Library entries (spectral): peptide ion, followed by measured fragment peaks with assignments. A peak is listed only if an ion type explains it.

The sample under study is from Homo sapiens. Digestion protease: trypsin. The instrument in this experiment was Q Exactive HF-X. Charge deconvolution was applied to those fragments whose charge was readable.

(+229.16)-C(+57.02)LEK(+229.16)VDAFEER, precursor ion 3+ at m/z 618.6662
```text
m/z: 102.055; Int: 16 "imm. E"
m/z: 112.087; Int: 4 "imm. R-NH3"
m/z: 120.081; Int: 20 "imm. F"
m/z: 158.093; Int: 8 "y1-NH3+"
m/z: 175.120; Int: 44 "y1+"
m/z: 230.171; Int: 100 "whole tag"
m/z: 287.135; Int: 3 "y2-NH3+"
m/z: 304.163; Int: 33 "y2+"
m/z: 362.207; Int: 5 "a1+"
m/z: 390.202; Int: 11 "b1+"
m/z: 632.330; Int: 4 "b3+"
m/z: 651.311; Int: 30 "y5+"
m/z: 676.357; Int: 3 "y9++"
m/z: 732.902; Int: 5 "y10++"
m/z: 989.586; Int: 10 "b4+"
m/z: 1203.684; Int: 45 "b6+"
m/z: 1222.666; Int: 5 "y8+"
m/z: 1274.722; Int: 23 "b7+"
m/z: 1421.792; Int: 8 "b8+"
m/z: 1550.834; Int: 12 "b9+"
m/z: 1853.988; Int: 67 "prec+"
```
Confidence: confident

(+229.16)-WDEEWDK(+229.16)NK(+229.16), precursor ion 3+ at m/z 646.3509
```text
m/z: 102.055; Int: 4 "imm. E"
m/z: 159.092; Int: 6 "imm. W"
m/z: 230.171; Int: 100 "whole tag"
m/z: 376.277; Int: 19 "y1+"
m/z: 388.256; Int: 3 "a1+"
m/z: 416.251; Int: 4 "b1+"
m/z: 473.293; Int: 3 "y2-NH3+"
m/z: 490.321; Int: 7 "y2+"
m/z: 531.278; Int: 12 "b2+"
m/z: 660.321; Int: 5 "b3+"
m/z: 789.364; Int: 6 "b4+"
m/z: 847.579; Int: 20 "y3+"
m/z: 1090.472; Int: 10 "b6+"
m/z: 1148.685; Int: 5 "y5+"
```
Confidence: confident

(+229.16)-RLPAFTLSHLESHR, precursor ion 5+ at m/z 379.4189
```text
m/z: 102.055; Int: 3 "imm. E"
m/z: 110.072; Int: 89 "imm. H"
m/z: 112.087; Int: 3 "imm. R-NH3"
m/z: 120.081; Int: 96 "imm. F"
m/z: 156.593; Int: 5 "y2++"
m/z: 158.093; Int: 5 "y1-NH3+"
m/z: 175.120; Int: 40 "y1+"
m/z: 187.145; Int: 11 "internal TL-CO"
m/z: 193.640; Int: 11 "b1++"
m/z: 197.104; Int: 11 "internal SH-CO"
m/z: 200.109; Int: 5 "y3++"
m/z: 207.089; Int: 8 "internal SH-H2O"
m/z: 215.140; Int: 5 "internal TL"
m/z: 223.156; Int: 9 "internal HL-CO"
m/z: 225.099; Int: 37 "internal SH"
m/z: 230.171; Int: 7 "whole tag"
m/z: 250.182; Int: 9 "b2++"
m/z: 251.151; Int: 8 "internal HL"
m/z: 298.708; Int: 7 "b3++"
m/z: 312.179; Int: 8 "y2+"
m/z: 338.183; Int: 8 "internal LSH"
m/z: 389.702; Int: 8 "y6++"
m/z: 399.211; Int: 19 "y3+"
m/z: 407.761; Int: 12 "b5++"
m/z: 482.331; Int: 19 "b2-NH3+"
m/z: 528.254; Int: 30 "y4+"
m/z: 639.453; Int: 100 "a4+"
m/z: 641.339; Int: 44 "y5+"
m/z: 650.422; Int: 8 "b4-NH3+"
m/z: 667.447; Int: 64 "b4+"
m/z: 865.431; Int: 14 "y7+"
m/z: 887.569; Int: 30 "a6+"
m/z: 897.554; Int: 21 "b6-H2O+"
m/z: 915.563; Int: 22 "b6+"
m/z: 1097.673; Int: 7 "b8-H2O+"
```
Confidence: confident